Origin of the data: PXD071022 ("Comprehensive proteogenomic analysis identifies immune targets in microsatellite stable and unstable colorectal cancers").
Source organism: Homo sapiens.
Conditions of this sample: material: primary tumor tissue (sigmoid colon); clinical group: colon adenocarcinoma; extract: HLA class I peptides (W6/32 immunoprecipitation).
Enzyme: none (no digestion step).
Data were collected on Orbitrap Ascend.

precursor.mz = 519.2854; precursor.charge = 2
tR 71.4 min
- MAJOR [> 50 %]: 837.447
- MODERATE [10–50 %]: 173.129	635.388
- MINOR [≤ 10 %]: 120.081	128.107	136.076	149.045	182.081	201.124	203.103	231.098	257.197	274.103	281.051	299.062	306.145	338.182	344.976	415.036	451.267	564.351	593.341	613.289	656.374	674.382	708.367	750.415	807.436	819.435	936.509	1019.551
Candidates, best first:
* TVSDAILRY: 99%
Chemical formula: C46H76N12O15
Bond coverage: 8 of 8
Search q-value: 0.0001
Protein: Sorting nexin-11 (SNX11, Q9Y5W9)
Protein's organism: Homo sapiens
Residues the ladder does not order: none
Ions assigned: 837.447 (y7); 173.129 (a2); 635.388 (y5); 750.415 (y6); 201.124 (b2); 564.351 (y4); 451.267 (y3); 819.435 (y7-18); 338.182 (y2); 936.509 (y8); 182.081 (y1); 136.076 (imm Y); 274.103 (int(SDA))